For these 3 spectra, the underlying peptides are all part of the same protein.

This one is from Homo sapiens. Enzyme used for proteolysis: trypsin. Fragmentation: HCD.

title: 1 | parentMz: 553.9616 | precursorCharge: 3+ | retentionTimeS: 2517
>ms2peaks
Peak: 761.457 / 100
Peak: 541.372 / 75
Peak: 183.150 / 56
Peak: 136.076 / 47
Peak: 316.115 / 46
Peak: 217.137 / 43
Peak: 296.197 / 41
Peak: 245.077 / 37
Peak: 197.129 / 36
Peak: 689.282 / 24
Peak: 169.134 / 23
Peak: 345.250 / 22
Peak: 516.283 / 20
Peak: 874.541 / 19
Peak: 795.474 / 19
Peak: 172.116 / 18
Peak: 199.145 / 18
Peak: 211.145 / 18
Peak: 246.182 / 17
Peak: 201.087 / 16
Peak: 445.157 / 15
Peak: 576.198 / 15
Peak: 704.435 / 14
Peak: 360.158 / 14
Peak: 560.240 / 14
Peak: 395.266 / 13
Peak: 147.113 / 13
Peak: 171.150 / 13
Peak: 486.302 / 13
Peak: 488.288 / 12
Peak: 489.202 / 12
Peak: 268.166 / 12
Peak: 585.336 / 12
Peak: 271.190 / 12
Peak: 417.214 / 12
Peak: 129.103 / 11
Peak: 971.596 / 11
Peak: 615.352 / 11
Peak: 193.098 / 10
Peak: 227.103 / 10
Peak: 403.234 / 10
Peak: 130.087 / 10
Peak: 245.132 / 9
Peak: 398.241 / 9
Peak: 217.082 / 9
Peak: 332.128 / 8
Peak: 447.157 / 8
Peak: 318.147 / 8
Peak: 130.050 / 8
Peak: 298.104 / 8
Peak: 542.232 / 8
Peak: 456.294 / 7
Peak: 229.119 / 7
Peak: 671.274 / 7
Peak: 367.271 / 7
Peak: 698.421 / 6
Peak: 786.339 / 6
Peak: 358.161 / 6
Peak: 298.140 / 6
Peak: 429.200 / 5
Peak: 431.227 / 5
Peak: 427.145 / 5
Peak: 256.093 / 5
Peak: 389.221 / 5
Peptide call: MIDEAEPLGYPVVVK
ID confidence: secure, 99%
What each peak is: 129.103: y1-H2O | 130.087: y1-NH3 | 136.076: Y immonium | 147.113: y1 | 169.134: internal PV-CO | 171.150: internal VV-CO | 183.150: internal PL-CO | 197.129: internal PV | 199.145: internal VV | 201.087: internal EA | 211.145: internal PL | 217.082: internal DE-CO | 217.137: a2 | 227.103: internal EP | 229.119: internal ID | 245.077: internal DE | 245.132: b2 | 246.182: y2 | 268.166: internal PLG | 271.190: y5²⁺ | 296.197: internal PVV | 298.104: internal DEA-H2O | 298.140: internal AEP | 316.115: internal DEA | 318.147: internal GYP | 345.250: y3 | 358.161: internal IDE | 360.158: b3 | 395.266: internal PVVV | 417.214: internal GYPV | 429.200: internal IDEA | 431.227: internal PLGY | 445.157: internal DEAE | 486.302: y9²⁺ | 489.202: b4 | 541.372: y5 | 542.232: b5-H2O | 560.240: b5 | 671.274: b6-H2O | 689.282: b6 | 704.435: y6 | 761.457: y7 | 786.339: b7 | 874.541: y8 | 971.596: y9

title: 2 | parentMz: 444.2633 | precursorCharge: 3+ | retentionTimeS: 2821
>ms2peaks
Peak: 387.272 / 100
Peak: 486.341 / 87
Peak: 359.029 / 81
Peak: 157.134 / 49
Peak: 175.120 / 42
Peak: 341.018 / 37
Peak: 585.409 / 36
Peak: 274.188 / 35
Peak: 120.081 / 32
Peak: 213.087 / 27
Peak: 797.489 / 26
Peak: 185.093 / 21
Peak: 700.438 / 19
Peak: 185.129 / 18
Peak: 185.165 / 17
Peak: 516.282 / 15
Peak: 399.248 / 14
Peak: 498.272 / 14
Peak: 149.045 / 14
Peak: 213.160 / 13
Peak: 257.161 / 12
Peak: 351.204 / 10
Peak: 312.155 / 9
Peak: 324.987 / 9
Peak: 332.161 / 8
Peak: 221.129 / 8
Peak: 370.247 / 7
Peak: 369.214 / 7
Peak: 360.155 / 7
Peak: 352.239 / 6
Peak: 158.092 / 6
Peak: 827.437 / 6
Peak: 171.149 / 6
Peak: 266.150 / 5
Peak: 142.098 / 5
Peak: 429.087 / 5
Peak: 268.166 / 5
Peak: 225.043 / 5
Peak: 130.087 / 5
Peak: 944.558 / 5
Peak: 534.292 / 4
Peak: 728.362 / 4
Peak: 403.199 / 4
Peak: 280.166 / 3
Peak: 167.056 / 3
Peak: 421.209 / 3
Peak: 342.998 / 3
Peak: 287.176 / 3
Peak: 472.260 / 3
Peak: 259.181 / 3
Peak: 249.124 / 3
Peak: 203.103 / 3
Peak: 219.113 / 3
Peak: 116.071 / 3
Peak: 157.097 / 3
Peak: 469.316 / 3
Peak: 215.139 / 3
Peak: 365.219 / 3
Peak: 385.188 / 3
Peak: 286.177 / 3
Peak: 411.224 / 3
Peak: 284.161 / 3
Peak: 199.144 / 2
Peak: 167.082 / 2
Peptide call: ALTTFPDVVLVR
ID confidence: secure, 99%
What each peak is: 120.081: F immonium | 157.134: a2 | 158.092: y1-NH3 | 171.149: internal VV-CO | 175.120: y1 | 185.093: internal PD-CO | 185.129: b2 | 185.165: internal VL-CO | 199.144: internal VV | 203.103: internal TT | 213.087: internal PD | 213.160: internal VL | 215.139: internal LT | 221.129: internal TF-CO | 249.124: internal TF | 257.161: y2-NH3 | 268.166: b3-H2O | 274.188: y2 | 286.177: b3 | 312.155: internal PDV | 360.155: internal FPD | 369.214: b4-H2O | 370.247: y3-NH3 | 387.272: y3 | 399.248: y7²⁺ | 411.224: internal PDVV | 469.316: y4-NH3 | 486.341: y4 | 516.282: b5-H2O | 534.292: b5 | 585.409: y5 | 700.438: y6 | 728.362: b7-H2O | 797.489: y7 | 827.437: b8-H2O | 944.558: y8

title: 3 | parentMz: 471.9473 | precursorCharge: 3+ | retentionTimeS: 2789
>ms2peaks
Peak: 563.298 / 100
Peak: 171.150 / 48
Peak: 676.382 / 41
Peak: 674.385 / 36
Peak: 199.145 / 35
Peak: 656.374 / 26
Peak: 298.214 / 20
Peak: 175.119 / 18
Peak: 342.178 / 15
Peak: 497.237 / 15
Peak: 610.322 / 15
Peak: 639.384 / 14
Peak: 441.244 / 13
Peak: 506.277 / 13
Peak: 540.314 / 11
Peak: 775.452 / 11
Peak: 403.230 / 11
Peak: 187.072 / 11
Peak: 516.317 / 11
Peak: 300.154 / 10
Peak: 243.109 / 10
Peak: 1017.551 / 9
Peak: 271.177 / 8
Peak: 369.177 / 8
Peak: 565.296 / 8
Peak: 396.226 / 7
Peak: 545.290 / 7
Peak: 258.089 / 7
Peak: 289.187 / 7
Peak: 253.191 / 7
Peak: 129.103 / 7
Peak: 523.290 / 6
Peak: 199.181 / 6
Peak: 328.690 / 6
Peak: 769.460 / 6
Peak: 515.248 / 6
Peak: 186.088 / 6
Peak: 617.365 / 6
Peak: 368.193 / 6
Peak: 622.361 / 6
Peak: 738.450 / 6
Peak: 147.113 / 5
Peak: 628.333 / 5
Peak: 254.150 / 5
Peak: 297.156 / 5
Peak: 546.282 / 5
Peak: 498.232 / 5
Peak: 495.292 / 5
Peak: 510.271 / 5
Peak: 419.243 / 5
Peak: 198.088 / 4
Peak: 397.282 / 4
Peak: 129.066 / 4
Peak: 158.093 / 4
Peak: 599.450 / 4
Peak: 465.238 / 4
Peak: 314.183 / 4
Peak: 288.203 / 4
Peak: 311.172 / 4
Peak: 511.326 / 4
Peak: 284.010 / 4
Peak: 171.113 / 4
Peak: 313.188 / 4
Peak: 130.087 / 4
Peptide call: VVVVGGQVIGSMLR
ID confidence: secure, 99%
What each peak is: 158.093: y1-NH3 | 171.113: internal IG | 171.150: a2 | 175.119: y1 | 186.088: internal GQ | 199.145: b2 | 243.109: internal GGQ | 271.177: y2-NH3 | 288.203: y2 | 298.214: b3 | 313.188: internal VVGG | 342.178: internal VGGQ | 397.282: b4 | 419.243: y3 | 506.277: y4 | 511.326: b6 | 545.290: y5-H2O | 563.298: y5 | 622.361: b7-NH3 | 639.384: b7 | 676.382: y6 | 738.450: b8 | 775.452: y7 | 1017.551: y10

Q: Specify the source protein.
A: N-acetylaspartylglutamate synthase A (RIMKLA, Q8IXN7).

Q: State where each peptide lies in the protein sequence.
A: ALTTFPDVVLVR (62-73), MIDEAEPLGYPVVVK (140-154), VVVVGGQVIGSMLR (202-215).

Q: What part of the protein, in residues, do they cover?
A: Of 391 residues, they cover 41 (10%).